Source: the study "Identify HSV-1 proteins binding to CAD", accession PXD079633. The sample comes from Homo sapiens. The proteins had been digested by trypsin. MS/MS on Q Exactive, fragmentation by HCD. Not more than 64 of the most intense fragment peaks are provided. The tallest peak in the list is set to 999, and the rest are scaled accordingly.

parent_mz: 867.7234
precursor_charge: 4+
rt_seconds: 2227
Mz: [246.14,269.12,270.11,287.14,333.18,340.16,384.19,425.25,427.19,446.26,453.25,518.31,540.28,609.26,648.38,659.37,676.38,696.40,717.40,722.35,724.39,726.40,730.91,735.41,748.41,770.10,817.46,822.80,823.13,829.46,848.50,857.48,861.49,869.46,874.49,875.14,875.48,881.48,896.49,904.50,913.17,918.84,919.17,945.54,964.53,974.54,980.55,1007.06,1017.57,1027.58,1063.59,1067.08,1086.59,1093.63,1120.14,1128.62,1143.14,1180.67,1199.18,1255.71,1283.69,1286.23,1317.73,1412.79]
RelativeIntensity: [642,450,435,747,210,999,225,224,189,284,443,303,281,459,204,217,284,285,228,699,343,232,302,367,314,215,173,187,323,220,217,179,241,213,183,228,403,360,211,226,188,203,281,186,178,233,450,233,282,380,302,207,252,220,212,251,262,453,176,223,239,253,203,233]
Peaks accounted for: 246.14 -> y2, 269.12 -> b3-H2O, 270.11 -> b3-NH3, 287.14 -> b3, 333.18 -> y3, 340.16 -> internal PQN, 384.19 -> b4, 427.19 -> internal SPQN, 446.26 -> y4, 453.25 -> internal PQNL, 518.31 -> internal PGLLH, 609.26 -> b6-NH3, 659.37 -> y12^2, 696.40 -> y6, 722.35 -> b7-NH3, 881.48 -> y8, 980.55 -> y9, 1027.58 -> y19^2, 1067.08 -> b21-H2O^2, 1093.63 -> y10, 1180.67 -> y11, 1286.23 -> y24^2, 1317.73 -> y12, 1412.79 -> y13-H2O
First choice: QASPQNLGTPGLLHPQTSPLLHSLVGQHILSVQ (confidence 0.90)
Formula: C154H251N45O46; Explained intensity: 49%; Bonds covered: 13 of 32; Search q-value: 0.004; Neutral mass: 3466.864 Da; Peptide ends: one end was not made by the enzyme; Order not shown by the fragments: Q1-S3, Q5-T9, P10-H14, P15-L21, G26-Q27, H28-I29, V32-Q33